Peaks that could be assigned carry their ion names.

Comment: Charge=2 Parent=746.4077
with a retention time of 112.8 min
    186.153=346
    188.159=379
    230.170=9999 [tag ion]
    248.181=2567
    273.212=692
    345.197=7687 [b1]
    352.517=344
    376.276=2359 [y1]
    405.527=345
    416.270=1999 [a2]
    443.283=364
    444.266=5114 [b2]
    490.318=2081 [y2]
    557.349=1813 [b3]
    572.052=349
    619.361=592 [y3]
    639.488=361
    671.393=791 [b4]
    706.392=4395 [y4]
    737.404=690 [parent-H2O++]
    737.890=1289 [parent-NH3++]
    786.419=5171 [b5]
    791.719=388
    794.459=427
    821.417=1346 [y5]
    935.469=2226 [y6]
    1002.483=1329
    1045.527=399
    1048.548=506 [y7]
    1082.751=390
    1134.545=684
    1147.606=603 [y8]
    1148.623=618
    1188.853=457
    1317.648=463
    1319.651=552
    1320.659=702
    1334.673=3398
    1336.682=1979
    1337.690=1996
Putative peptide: (+229.16)-DVLNDSENK(+229.16)
Estimated confidence: 0.99
PTMs: a TMT 6/10/11-plex tag on the N-terminus and a TMT 6/10/11-plex tag on K9 | Chemical formula: C57[13C]8H108N14[15N]2O23 | Mass error: +1.8 ppm | Intensity explained: 71% | Bond coverage: 8 of 8 | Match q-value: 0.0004 | Protein: Utrophin (UTRN, P46939) | Order not shown by the fragments: none

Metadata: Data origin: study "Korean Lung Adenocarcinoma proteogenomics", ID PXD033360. The origin of the sample is Homo sapiens. Sample details: material: lung tissue; clinical group: never-smoker lung adenocarcinoma without EGFR or ALK alteration; extract: tryptic peptides, high-pH reversed-phase fraction, global proteome; fraction: 22. Digestion: trypsin. Spectra were acquired by HCD fragmentation; the instrument was Q Exactive.